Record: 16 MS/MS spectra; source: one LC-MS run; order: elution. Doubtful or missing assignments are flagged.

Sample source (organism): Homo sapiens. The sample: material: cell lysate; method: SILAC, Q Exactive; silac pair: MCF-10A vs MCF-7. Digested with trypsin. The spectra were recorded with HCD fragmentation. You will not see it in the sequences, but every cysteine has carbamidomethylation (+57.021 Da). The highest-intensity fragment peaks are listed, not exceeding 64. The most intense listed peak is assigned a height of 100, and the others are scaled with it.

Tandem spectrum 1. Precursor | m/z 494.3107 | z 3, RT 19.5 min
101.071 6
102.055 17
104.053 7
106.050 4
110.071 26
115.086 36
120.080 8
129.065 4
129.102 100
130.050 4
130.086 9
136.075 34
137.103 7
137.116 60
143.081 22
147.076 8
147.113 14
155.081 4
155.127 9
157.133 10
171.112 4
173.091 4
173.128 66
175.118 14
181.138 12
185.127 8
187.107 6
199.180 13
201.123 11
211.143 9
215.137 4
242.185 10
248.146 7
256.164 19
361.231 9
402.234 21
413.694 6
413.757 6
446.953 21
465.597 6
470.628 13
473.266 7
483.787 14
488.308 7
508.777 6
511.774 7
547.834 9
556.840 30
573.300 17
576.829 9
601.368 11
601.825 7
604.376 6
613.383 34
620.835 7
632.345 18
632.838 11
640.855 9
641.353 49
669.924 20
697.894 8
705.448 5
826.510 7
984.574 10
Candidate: AALLKASPKKAPGTK
Probability: 99%
Species: Homo sapiens
Precursor neutral mass: 1479.910 Da
Peaks accounted for:
- 129.102: y1-H2O
- 115.086: a2
- 613.383: y12++
- 556.840: y11++
- 143.081: b2
- 402.234: y4
- 446.953: y13+++
- 669.924: y13++
- 256.164: b3
- 147.113: y1
- 483.787: y10-H2O++
- 470.628: y14+++
- 601.368: y6
- 984.574: y10
- 547.834: y11-H2O++
- 130.086: y1-NH3
- 473.266: y5
- 826.510: y8
- 488.308: parent-H2O+++
- 413.757: y8++
- 604.376: y12-H2O++
- 705.448: y14++

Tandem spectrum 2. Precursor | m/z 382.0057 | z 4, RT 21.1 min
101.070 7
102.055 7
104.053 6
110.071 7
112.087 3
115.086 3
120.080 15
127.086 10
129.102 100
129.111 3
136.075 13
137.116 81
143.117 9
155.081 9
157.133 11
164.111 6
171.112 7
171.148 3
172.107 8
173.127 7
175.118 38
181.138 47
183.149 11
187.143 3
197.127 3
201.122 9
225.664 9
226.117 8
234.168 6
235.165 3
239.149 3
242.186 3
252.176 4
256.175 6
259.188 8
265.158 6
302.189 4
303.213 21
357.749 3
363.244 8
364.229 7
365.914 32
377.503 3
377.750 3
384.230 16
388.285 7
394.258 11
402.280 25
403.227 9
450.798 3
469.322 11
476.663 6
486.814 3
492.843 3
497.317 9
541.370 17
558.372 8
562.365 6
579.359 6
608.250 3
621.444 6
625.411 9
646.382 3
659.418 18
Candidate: VRQIKIKTGVVKR
Probability: 99%
Species: Homo sapiens
Precursor neutral mass: 1523.994 Da
Peaks accounted for:
- 175.118: y1
- 402.280: y3
- 303.213: y2
- 659.418: y6
- 384.230: b3
- 120.080: b2-NH3++
- 394.258: y7++
- 469.322: a4
- 625.411: b5
- 497.317: b4
- 558.372: y5
- 101.070: Q immonium
- 562.365: b10++
- 256.175: b2
- 450.798: y8++
- 129.111: R immonium
- 377.750: parent-NH3++++
- 377.503: parent-H2O++++
- 239.149: b2-NH3
- 112.087: R-NH3 immonium

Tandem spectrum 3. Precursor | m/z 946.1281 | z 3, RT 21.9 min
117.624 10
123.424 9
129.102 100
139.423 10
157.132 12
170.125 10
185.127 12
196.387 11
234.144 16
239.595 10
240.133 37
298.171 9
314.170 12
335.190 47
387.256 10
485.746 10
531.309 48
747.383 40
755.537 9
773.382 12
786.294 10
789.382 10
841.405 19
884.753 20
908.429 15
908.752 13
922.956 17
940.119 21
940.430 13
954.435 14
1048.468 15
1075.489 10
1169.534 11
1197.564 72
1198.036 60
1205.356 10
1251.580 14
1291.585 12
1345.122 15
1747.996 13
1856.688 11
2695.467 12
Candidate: IAEKGSTIETEQ[+0.9840]KEDKGEDSEPVTSK
Probability: 70%
Close rivals: IAEKGSTIETEQKEDKGEDSEPVTSK with an M+1 precursor, probability 15%
Species: Homo sapiens
Precursor neutral mass: 2835.362 Da
Peaks accounted for, taking the likeliest candidate:
- 129.102: y1-H2O
- 1198.036: y22++
- 531.309: y5
- 335.190: y3
- 747.383: y7
- 940.119: parent-H2O+++
- 234.144: y2
- 908.429: y25+++
- 1048.468: y10
- 1251.580: b23++
- 954.435: y17++
- 940.430: parent-NH3+++
- 314.170: b3
- 157.132: a2
- 773.382: b14++
- 185.127: b2
- 1291.585: y12
- 1169.534: y21++
- 1075.489: y19++
- 298.171: internal PVT

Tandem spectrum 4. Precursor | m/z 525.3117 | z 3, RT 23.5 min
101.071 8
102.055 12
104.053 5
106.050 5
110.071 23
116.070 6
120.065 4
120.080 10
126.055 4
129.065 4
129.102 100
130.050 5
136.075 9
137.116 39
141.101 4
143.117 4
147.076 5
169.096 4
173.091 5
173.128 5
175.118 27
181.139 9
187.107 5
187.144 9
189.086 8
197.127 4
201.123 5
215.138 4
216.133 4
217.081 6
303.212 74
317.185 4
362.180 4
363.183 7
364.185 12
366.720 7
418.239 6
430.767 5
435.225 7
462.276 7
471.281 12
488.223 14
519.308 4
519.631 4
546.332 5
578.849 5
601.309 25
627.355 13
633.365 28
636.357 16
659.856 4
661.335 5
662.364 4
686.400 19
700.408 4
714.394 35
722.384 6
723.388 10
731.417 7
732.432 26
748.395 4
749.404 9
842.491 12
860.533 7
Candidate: RAMELLKVSKDKR
Probability: 99%
Species: Homo sapiens
Precursor neutral mass: 1572.913 Da
Peaks accounted for:
- 303.212: y2
- 714.394: b6
- 633.365: y5
- 175.118: y1
- 732.432: y6
- 601.309: b5
- 686.400: a6
- 636.357: b11++
- 488.223: b4
- 627.355: b11-H2O++
- 842.491: b7
- 471.281: b8++
- 102.055: E immonium
- 462.276: b8-H2O++
- 860.533: y7
- 366.720: y6++
- 418.239: y3
- 430.767: y7++
- 104.053: M immonium
- 187.107: internal VS
- 546.332: y4
- 578.849: b10++
- 519.631: parent-NH3+++
- 317.185: y5++
- 216.133: internal SK
- 519.308: parent-H2O+++
- 700.408: b12++
- 169.096: internal VS-H2O

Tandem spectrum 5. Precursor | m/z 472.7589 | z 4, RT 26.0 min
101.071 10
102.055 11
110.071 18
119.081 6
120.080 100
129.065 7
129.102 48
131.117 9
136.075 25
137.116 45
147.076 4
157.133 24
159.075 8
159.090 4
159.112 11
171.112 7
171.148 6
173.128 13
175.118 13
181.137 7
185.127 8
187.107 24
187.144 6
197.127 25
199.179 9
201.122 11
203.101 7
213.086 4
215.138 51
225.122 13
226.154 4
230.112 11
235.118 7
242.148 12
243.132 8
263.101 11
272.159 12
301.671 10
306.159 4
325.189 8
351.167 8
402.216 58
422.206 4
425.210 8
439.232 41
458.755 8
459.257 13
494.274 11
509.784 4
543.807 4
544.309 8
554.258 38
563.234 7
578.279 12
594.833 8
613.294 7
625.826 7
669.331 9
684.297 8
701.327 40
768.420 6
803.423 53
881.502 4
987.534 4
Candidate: LQTQASATVAIPKEHHR with an M+1 precursor
Probability: 90%
Species: Homo sapiens
Precursor neutral mass: 1887.006 Da (M+1 peak)
Peaks accounted for:
- 402.216: y6++
- 803.423: y6
- 110.071: H immonium
- 175.118: y1
- 225.122: y3++
- 459.257: y7++ isotope
- 272.159: internal ATV
- 578.279: y4
- 242.148: b2
- 494.274: y8++
- 230.112: internal ASA
- 102.055: E immonium
- 101.071: Q immonium
- 458.755: y7++
- 325.189: b3-H2O
- 544.309: y9++ isotope
- 543.807: y9++
- 987.534: y8

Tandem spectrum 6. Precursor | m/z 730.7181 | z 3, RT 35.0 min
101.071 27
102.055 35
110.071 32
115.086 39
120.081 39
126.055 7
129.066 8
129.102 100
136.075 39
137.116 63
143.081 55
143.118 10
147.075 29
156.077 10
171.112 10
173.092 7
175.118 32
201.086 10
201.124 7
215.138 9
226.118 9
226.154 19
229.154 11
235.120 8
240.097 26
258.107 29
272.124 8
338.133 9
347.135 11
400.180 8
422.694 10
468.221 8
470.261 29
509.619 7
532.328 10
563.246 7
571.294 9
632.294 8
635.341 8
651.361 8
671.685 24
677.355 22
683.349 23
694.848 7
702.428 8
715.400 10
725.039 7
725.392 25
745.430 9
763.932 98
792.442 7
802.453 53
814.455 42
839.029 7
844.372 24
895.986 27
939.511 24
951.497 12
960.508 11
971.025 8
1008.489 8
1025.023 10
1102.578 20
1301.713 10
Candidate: AAEQYTPKAKYHGNVMLLR
Probability: 99%
Species: Homo sapiens
Precursor neutral mass: 2189.132 Da
Peaks accounted for:
- 763.932: y13++
- 143.081: b2
- 802.453: y7
- 814.455: y14++
- 136.075: Y immonium
- 115.086: a2
- 102.055: E immonium
- 175.118: y1
- 110.071: H immonium
- 470.261: y8++
- 258.107: internal EQ
- 101.071: Q immonium
- 895.986: y15++
- 240.097: internal EQ-H2O
- 939.511: y8
- 1102.578: y9
- 226.154: internal PK
- 951.497: y16-NH3++
- 1301.713: y11
- 715.400: y12++
- 532.328: y4
- 201.086: internal AE
- 745.430: y6
- 272.124: b3
- 651.361: y11++
- 400.180: b4
- 725.039: parent-NH3+++
- 563.246: b5
- 694.848: b12++
- 173.092: internal AE-CO

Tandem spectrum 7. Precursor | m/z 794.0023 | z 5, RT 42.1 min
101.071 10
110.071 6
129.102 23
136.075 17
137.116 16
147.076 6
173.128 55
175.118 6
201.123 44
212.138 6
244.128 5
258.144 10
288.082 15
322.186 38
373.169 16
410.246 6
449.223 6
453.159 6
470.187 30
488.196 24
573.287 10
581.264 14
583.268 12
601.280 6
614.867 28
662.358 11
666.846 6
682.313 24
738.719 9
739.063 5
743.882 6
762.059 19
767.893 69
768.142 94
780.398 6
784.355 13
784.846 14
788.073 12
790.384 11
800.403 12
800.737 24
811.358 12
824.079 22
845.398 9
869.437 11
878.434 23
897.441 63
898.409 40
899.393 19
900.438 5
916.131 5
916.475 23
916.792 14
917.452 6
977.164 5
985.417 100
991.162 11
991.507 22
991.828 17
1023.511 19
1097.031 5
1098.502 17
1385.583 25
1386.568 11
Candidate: IRGPEESQPPQLYAADEEEAPGTRDPTRLRPVYAR with an M+1 precursor
Probability: 60%
Precursor neutral mass: 3964.975 Da (M+1 peak)
Peaks accounted for:
- 897.441: b8
- 614.867: y10++
- 800.737: y21+++ isotope
- 878.434: y23+++
- 824.079: y22+++
- 1023.511: y27+++
- 136.075: Y immonium
- 800.403: y21+++
- 991.162: y26+++
- 101.071: Q immonium
- 175.118: y1
- 410.246: y10+++
- 666.846: b12++
- 449.223: b8++
- 916.131: y24+++

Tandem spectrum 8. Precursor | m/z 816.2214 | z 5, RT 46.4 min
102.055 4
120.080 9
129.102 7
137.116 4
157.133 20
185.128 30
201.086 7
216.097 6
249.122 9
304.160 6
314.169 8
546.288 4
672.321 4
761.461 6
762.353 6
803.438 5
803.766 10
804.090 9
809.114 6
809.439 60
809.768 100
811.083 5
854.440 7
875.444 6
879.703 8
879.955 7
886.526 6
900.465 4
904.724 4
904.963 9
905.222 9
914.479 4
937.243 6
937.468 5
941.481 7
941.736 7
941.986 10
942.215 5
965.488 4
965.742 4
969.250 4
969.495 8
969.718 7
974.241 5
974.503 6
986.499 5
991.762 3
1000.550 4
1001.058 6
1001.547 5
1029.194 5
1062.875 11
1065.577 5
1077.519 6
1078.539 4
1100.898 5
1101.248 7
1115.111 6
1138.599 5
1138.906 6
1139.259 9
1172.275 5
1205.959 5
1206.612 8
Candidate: IAEFTTNLTEEEEKSKSLAKLKNKHEAMITDLEER with an M+1 precursor
Probability: 80%
Close rivals: IAEFTTNLTEEEEKSKSLAKLKN[+0.9840]KHEAMITDLEER, probability 5%
Species: Homo sapiens
Precursor neutral mass: 4076.071 Da (M+1 peak)
Peaks accounted for, taking the likeliest candidate:
- 185.128: b2
- 157.133: a2
- 1062.875: y27+++
- 904.963: y15-H2O++
- 120.080: F immonium
- 1139.259: b30+++
- 969.495: y16-NH3++
- 314.169: b3
- 762.353: y6
- 875.444: y7
- 1077.519: y9
- 304.160: y2
- 1138.599: y29+++
- 1205.959: y31+++
- 1029.194: y26+++
- 1172.275: y30+++
- 546.288: y4
- 672.321: y11++
- 102.055: E immonium

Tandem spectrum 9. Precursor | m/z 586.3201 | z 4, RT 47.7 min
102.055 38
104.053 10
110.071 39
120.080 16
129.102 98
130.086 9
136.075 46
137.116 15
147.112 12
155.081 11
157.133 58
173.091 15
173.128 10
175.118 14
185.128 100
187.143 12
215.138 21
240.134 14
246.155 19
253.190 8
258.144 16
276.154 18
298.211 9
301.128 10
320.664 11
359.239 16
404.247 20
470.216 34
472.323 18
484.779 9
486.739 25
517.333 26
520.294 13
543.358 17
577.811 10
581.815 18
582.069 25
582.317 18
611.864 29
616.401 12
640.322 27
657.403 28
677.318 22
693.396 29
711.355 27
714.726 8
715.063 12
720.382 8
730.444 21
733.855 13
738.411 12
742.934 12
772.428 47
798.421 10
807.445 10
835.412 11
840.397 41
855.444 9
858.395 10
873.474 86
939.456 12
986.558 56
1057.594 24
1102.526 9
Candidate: EAMRIGAEVYHNLKNVIKEK
Probability: 99%
Species: Homo sapiens
Precursor neutral mass: 2341.251 Da
Peaks accounted for:
- 129.102: y1-H2O
- 136.075: Y immonium
- 840.397: b8-H2O
- 110.071: H immonium
- 102.055: a1
- 470.216: b4-H2O
- 693.396: y11++
- 611.864: y10++
- 711.355: b7-H2O
- 640.322: b6-H2O
- 517.333: y4
- 582.069: parent-NH3++++
- 677.318: b12-H2O++
- 730.444: y6
- 404.247: y3
- 582.317: parent-NH3++++ isotope
- 276.154: y2
- 581.815: parent-H2O++++
- 258.144: y2-H2O
- 173.091: a2
- 733.855: b13-H2O++
- 147.112: y1
- 616.401: y5
- 738.411: y19+++
- 715.063: y18+++ isotope
- 742.934: y12++
- 320.664: b6-H2O++
- 301.128: internal YH
- 104.053: M immonium
- 807.445: y13++
- 130.086: y1-NH3
- 1102.526: b10-H2O
- 714.726: y18+++

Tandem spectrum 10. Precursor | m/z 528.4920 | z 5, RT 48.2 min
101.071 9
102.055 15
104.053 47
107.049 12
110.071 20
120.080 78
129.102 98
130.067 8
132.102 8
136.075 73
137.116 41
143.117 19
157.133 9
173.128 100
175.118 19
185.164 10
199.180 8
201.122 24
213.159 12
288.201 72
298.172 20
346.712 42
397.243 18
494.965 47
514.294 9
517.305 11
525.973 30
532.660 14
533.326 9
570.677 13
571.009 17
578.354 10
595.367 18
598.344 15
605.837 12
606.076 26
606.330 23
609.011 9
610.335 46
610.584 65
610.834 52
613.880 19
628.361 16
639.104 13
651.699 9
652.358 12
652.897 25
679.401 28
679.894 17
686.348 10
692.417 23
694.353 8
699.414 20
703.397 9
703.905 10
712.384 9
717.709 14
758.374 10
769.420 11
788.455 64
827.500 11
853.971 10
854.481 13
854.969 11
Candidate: SLERAEAGDNLGALVRGLKREDLR
Probability: 90%
Species: Homo sapiens
Precursor neutral mass: 2637.424 Da
Peaks accounted for:
- 173.128: a2
- 288.201: y2
- 494.965: y13+++
- 201.122: b2
- 175.118: y1
- 571.009: y15+++ isotope
- 102.055: E immonium
- 532.660: y14+++
- 570.677: y15+++
- 686.348: b6
- 609.011: y16+++
- 651.699: y18+++

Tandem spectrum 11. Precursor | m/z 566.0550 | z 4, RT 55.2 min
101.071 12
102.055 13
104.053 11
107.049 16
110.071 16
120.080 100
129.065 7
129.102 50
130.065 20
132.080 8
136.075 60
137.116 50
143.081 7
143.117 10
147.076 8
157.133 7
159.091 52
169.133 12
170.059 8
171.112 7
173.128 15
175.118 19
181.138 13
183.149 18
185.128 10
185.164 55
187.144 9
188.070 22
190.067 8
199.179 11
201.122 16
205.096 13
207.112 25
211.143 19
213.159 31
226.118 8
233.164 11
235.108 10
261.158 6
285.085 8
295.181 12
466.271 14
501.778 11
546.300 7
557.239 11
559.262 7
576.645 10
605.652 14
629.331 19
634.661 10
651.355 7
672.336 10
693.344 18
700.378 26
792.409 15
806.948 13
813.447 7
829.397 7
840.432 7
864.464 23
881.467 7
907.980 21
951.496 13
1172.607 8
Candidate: VLFSSN[+0.9840]GGVVKGFKFFQKDR
Probability: 90%
Species: Homo sapiens
Precursor neutral mass: 2260.191 Da
Peaks accounted for:
- 120.080: F immonium
- 185.164: a2
- 213.159: b2
- 864.464: y15++
- 907.980: y16++
- 175.118: y1
- 605.652: y16+++
- 806.948: y14++
- 951.496: y17++
- 101.071: Q immonium
- 634.661: y17+++
- 576.645: y15+++
- 1172.607: y9
- 546.300: y4
- 840.432: y6

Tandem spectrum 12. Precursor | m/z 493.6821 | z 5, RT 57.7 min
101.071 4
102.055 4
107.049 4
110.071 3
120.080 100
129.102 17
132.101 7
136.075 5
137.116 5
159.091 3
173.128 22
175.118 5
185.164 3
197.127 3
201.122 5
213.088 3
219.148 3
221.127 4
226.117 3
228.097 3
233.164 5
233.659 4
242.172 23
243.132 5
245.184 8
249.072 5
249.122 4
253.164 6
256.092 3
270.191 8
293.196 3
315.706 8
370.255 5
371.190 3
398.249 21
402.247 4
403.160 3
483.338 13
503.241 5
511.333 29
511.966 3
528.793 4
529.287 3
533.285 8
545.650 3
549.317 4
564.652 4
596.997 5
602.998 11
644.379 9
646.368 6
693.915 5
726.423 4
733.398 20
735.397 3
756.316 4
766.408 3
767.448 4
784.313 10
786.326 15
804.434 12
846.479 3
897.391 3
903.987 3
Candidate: LRQIFN[+0.9840]GTFVKLNKASINMLR
Probability: 98%
Species: Homo sapiens
Precursor neutral mass: 2463.374 Da
Peaks accounted for:
- 120.080: F immonium
- 511.333: b4
- 173.128: internal SI-CO
- 398.249: b3
- 733.398: y6
- 483.338: a4
- 804.434: y7
- 602.998: y16+++
- 644.379: y11++
- 533.285: y4
- 270.191: b2
- 646.368: y5
- 253.164: b2-NH3
- 175.118: y1
- 370.255: a3
- 201.122: internal SI
- 693.915: y12++
- 767.448: y13++
- 249.122: internal TF
- 101.071: Q immonium
- 221.127: internal TF-CO
- 564.652: y15+++
- 846.479: y15++
- 903.987: y16++
- 511.966: y13+++
- 545.650: y14+++

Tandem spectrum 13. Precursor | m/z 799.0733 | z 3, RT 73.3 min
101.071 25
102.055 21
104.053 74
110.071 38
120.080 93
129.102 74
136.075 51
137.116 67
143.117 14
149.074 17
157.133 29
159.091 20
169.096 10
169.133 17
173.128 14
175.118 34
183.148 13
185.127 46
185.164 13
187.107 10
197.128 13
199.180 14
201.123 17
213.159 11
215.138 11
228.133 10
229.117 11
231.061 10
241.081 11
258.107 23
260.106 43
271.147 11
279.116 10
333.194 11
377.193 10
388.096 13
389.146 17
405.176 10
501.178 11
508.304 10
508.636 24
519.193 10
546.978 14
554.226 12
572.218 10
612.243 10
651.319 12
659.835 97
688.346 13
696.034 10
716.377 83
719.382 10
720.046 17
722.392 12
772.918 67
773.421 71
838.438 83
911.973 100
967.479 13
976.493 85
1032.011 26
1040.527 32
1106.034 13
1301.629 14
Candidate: LAMQEFMILPVGAANFREAMR
Probability: 99%
Species: Homo sapiens
Precursor neutral mass: 2394.198 Da
Peaks accounted for:
- 911.973: y16++
- 659.835: y12++
- 120.080: F immonium
- 976.493: y17++
- 838.438: y15++
- 716.377: y13++
- 104.053: M immonium
- 773.421: y14++ isotope
- 772.918: y14++
- 185.127: b2
- 260.106: internal MQ
- 175.118: y1
- 1040.527: y18++
- 157.133: a2
- 1032.011: y18-NH3++
- 101.071: Q immonium
- 258.107: internal QE
- 102.055: E immonium
- 169.133: internal PV-CO
- 389.146: internal MQE
- 1301.629: y12-NH3
- 967.479: y17-H2O++
- 197.128: internal PV
- 1106.034: y19++
- 651.319: y12-NH3++
- 405.176: internal QEF
- 279.116: internal FM
- 377.193: y3
- 228.133: internal VGA

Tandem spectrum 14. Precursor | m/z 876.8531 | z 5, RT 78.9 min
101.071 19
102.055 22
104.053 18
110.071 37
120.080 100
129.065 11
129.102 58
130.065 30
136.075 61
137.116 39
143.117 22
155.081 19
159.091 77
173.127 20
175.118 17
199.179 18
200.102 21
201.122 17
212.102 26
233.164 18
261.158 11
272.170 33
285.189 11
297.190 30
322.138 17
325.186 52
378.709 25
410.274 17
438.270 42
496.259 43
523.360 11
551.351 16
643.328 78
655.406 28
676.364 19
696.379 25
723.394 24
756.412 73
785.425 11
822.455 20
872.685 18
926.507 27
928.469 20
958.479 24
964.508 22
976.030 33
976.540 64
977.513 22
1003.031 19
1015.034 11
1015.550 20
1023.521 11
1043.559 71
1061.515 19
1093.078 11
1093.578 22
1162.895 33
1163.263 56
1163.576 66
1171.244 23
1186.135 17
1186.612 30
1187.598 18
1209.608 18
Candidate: PGGLLLGDVAPNFEANTTVGRIRFHDFLGDSWGILFSHPR with an M+1 precursor
Probability: 80%
Close rivals: PGGLLLGDVAPN[+0.9840]FEANTTVGRIRFHDFLGDSWGILFSHPR, probability 5%; PGGLLLGDVAPNFEAN[+0.9840]TTVGRIRFHDFLGDSWGILFSHPR, probability 5%
Species: Homo sapiens
Precursor neutral mass: 4379.229 Da (M+1 peak)
Peaks accounted for, taking the likeliest candidate:
- 120.080: F immonium
- 643.328: y5
- 159.091: W immonium
- 756.412: y6
- 325.186: b4
- 496.259: y4
- 438.270: b5
- 110.071: H immonium
- 272.170: y2
- 297.190: a4
- 926.507: y8
- 212.102: b3
- 378.709: y6++
- 723.394: b8
- 102.055: E immonium
- 155.081: b2
- 175.118: y1
- 410.274: a5
- 551.351: b6
- 523.360: a6

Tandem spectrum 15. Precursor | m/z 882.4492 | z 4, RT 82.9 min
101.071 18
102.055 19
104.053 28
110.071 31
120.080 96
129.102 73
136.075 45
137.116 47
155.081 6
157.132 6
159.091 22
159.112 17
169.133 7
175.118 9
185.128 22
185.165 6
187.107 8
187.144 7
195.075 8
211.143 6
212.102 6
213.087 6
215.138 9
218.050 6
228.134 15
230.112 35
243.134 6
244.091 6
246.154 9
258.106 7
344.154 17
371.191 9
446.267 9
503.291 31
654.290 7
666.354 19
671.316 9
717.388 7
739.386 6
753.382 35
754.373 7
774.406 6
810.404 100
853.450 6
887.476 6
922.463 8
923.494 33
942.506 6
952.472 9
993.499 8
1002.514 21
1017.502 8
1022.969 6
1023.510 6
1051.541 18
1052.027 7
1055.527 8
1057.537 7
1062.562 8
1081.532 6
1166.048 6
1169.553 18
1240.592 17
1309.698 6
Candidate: TQNPMVTGTSVLGVKFEGGVVIAADMLGSYGSLAR with an M+1 precursor
Probability: 85%
Species: Homo sapiens
Precursor neutral mass: 3525.768 Da (M+1 peak)
Peaks accounted for:
- 810.404: y8
- 120.080: F immonium
- 136.075: Y immonium
- 753.382: y7
- 230.112: b2
- 923.494: y9
- 503.291: y5
- 104.053: M immonium
- 185.128: internal IA
- 102.055: E immonium
- 666.354: y6
- 1169.553: y11
- 1051.541: b21++
- 101.071: Q immonium
- 159.112: internal SV-CO
- 1240.592: y12
- 344.154: b3
- 446.267: y4
- 671.316: b6
- 246.154: y2
- 175.118: y1
- 371.191: internal IAAD
- 952.472: b19++
- 187.107: internal SV
- 993.499: b20-NH3++
- 258.106: internal AAD
- 654.290: b6-NH3
- 157.132: internal IA-CO
- 212.102: b2-H2O
- 213.087: b2-NH3
- 244.091: internal EGG

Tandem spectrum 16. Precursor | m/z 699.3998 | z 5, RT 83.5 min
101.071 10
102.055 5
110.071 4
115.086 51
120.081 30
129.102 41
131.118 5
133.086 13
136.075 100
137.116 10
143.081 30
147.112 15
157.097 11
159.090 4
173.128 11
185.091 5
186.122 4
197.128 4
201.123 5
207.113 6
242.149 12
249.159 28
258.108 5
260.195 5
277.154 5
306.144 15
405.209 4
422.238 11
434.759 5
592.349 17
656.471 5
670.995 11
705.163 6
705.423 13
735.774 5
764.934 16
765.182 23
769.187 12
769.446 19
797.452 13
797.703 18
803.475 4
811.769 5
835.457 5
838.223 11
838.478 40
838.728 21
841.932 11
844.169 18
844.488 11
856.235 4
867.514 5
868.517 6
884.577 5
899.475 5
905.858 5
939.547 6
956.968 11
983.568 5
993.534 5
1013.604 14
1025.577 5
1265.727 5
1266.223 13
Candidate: AAYLQETGKPLDETLKKALTGHLEEVVLALLK with an M+1 precursor
Probability: 90%
Species: Homo sapiens
Precursor neutral mass: 3491.963 Da (M+1 peak)
Peaks accounted for:
- 136.075: Y immonium
- 115.086: a2
- 129.102: y1-H2O
- 143.081: b2
- 844.169: y23+++
- 147.112: y1
- 306.144: b3
- 1013.604: y9
- 1266.223: y23++ isotope
- 101.071: Q immonium
- 939.547: y26+++
- 260.195: y2
- 735.774: y20+++
- 1265.727: y23++
- 102.055: E immonium
- 884.577: y8
- 656.471: y6
- 905.858: y25+++
- 867.514: y16++
- 110.071: H immonium
- 803.475: y15++
- 405.209: internal YLQ